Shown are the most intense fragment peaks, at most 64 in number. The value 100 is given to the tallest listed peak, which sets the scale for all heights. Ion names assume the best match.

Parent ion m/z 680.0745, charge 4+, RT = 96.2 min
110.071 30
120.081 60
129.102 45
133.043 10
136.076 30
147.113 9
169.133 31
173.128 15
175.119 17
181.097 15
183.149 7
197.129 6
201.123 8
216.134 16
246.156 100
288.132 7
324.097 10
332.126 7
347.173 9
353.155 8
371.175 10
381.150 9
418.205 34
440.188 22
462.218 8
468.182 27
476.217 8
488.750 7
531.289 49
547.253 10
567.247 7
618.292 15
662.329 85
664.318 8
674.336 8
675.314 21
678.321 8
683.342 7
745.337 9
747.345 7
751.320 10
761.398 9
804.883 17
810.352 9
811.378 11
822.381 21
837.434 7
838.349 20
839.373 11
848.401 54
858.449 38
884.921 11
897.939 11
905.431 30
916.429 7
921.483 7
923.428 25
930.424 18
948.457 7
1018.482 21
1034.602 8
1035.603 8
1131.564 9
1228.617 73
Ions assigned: 175.119 (y1) | 246.156 (y2) | 181.097 (y3²⁺) | 418.205 (y4) | 531.289 (y5) | 662.329 (y6) | 761.398 (y7) | 858.449 (y8) | 1018.482 (y9) | 1131.564 (y10) | 1228.617 (y11) | 683.342 (y12²⁺) | 804.883 (y15²⁺) | 848.401 (y16²⁺) | 897.939 (y17²⁺) | 948.457 (y18²⁺) | 216.134 (b2) | 347.173 (b3) | 476.217 (b4) | 547.253 (b5) | 618.292 (b6) | 675.314 (b7) | 822.381 (b8) | 923.428 (b9) | 462.218 (b9²⁺) | 745.337 (b15²⁺) | 930.424 (b18²⁺) | 674.336 (y12-H2O²⁺) | 169.133 (internal PV-CO) | 173.128 (internal TV-CO) | 197.129 (internal PV) | 201.123 (internal TV) | 332.126 (internal MEA) | 371.175 (internal PIC(+57.02)) | 381.150 (internal GADH) | 110.071 (imm H) | 120.081 (imm F) | 133.043 (imm C(cam))
Assignment: SKMEAAGFTVSGADHPIC(+57.02)PVMLGDAR 99%
Modifications: carbamidomethylation on C18; Chemical formula: C115H185N33O37S3; Calculated monoisotopic mass: 2716.2771 Da; Error: -3.0 ppm; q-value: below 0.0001; Source protein: 2-amino-3-ketobutyrate coenzyme A ligase, mitochondrial (Gcat, O88986); Residues: 329-354; Protein's organism: Mus musculus; Neutral mass: 2716.269 Da

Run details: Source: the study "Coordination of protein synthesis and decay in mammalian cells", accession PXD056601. Taxonomy: Mus musculus. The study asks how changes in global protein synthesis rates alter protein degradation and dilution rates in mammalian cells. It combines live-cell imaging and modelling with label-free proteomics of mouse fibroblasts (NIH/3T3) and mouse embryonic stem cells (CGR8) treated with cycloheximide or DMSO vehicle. Digestion enzyme: trypsin. Setup: Orbitrap Exploris 480, HCD.